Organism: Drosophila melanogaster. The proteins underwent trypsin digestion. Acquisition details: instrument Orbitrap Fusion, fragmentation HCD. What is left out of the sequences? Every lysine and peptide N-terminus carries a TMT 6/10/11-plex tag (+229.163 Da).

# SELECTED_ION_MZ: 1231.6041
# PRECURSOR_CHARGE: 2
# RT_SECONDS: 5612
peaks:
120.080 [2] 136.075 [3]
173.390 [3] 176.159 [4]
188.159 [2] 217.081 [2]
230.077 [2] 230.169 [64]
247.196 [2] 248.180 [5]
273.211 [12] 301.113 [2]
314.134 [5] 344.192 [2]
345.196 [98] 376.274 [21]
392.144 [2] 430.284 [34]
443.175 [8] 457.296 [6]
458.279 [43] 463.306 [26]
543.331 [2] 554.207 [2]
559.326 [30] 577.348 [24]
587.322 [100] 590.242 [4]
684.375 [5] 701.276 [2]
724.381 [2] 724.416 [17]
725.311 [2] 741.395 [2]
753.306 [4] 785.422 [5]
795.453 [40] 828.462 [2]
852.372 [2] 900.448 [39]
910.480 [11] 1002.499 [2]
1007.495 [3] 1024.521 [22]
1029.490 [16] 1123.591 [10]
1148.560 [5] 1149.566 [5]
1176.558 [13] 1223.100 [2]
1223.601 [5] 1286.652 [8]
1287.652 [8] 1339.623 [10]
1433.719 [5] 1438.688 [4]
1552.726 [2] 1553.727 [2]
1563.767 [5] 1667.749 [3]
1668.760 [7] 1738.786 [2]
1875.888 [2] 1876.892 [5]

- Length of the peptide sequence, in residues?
  17 residues long.

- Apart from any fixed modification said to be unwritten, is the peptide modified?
  No modification to report.

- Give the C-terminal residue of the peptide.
  Lysine [K].

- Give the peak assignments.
  - 376.274: y1+
- 463.306: y2+
- 577.348: y3+
- 724.416: y4+
- 795.453: y5+
- 910.480: y6+
- 1024.521: y7+
- 1123.591: y8+
- 1286.652: y9+
- 1433.719: y10+
- 1875.888: y14+
- 345.196: b1+
- 458.279: b2+
- 587.322: b3+
- 684.375: b4+
- 785.422: b5+
- 900.448: b6+
- 1029.490: b7+
- 1176.558: b8+
- 1339.623: b9+
- 1438.688: b10+
- 1552.726: b11+
- 1667.749: b12+
- 1738.786: b13+
- 1007.495: y7-NH3+
- 430.284: a2+
- 559.326: a3+
- 1148.560: a8+
- 1223.100: p-NH3++
- 217.081: internal TD
- 230.077: internal ND
- 301.113: internal NDA
- 314.134: internal PTD
- 392.144: internal DEF
- 443.175: internal EPTD
- 590.242: internal PTDEF
- 753.306: internal PTDEFY
- 120.080: immonium F
- 136.075: immonium Y
- 230.169: intact tag
- 1149.566: a8+ 13C
- 1223.601: p-NH3++ 13C
- 1287.652: y9+ 13C
- 1553.727: b11+ 13C

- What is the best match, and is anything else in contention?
  1) DIEPTDEFYVNDAFNSK, probability 0.99

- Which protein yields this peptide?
  Cullin 3, isoform F (Cul3, Q8IP45), residues 819 to 835 (not unique: other genes encoding it, 1).

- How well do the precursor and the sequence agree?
  The calculated m/z comes out at 1231.6100, for an error of -4.8 ppm.